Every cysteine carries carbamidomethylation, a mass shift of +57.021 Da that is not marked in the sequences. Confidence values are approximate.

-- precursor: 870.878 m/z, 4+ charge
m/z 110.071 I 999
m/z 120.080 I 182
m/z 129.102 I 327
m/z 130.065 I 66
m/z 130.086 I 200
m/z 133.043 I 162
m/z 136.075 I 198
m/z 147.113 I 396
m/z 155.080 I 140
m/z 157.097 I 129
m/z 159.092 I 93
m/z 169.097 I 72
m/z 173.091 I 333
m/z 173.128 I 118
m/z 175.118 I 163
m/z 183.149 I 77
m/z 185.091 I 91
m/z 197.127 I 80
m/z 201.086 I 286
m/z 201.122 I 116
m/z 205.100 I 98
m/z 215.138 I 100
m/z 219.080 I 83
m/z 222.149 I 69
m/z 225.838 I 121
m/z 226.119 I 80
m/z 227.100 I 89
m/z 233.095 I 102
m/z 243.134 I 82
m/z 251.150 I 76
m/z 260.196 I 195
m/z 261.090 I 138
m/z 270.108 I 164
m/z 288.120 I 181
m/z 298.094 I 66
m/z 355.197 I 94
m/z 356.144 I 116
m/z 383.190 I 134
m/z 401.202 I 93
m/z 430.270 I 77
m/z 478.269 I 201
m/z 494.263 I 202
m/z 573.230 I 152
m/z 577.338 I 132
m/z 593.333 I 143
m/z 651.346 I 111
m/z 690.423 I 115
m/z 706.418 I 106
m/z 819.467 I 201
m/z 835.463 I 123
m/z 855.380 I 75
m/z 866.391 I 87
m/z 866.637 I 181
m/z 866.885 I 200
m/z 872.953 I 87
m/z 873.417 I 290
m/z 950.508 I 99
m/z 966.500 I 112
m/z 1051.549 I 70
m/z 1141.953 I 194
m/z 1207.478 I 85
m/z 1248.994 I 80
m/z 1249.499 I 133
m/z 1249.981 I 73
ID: AESLIHCSQCENSGHPSCLDM[Oxidation]TMELVSMIK
Conf.: moderate
Other possibilities: AESLIHCSQCENSGHPSCLDMTM[Oxidation]ELVSMIK - very low
The peaks do not settle the modification site.
Source protein: PHD finger protein 10 (PHF10, Q8WUB8); Taxon: Homo sapiens; Precursor neutral mass: 3479.483 Da
Peak assignments (top candidate): 110.07 (imm. H), 129.10 (y1-H2O), 130.09 (y1-NH3), 133.04 (imm. C(cam)), 147.11 (y1), 157.10 (internal PS-CO), 173.09 (a2), 173.13 (internal SL-CO), 185.09 (internal PS), 201.09 (b2), 201.12 (internal SL), 205.10 (internal TM-CO), 215.14 (internal EL-CO), 219.08 (internal SM), 233.10 (internal TM), 243.13 (internal EL), 251.15 (internal IH), 260.20 (y2), 261.09 (internal ME), 270.11 (b3-H2O), 288.12 (b3), 298.09 (internal HC), 383.19 (b4-H2O), 401.20 (b4), 478.27 (y4), 573.23 (internal PSCLD), 577.34 (y5), 651.35 (b6), 690.42 (y6), 819.47 (y7), 866.39 (precursor-H2O 4+), 866.64 (precursor-NH3 4+), 866.89 (precursor-NH3 4+ isotope), 950.51 (y8), 1051.55 (y9), 1141.95 (b20 2+)

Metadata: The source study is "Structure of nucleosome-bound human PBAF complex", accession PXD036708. The sample was prepared from Homo sapiens. Recorded for this sample: strain: Expi293F; material: purified recombinant PBAF complex bound to acetylated nucleosome; treatment: DSS cross-linking with ADP-BeF3. Enzyme: trypsin. The peptide ions were fragmented by HCD; the mass spectrometer was Q Exactive.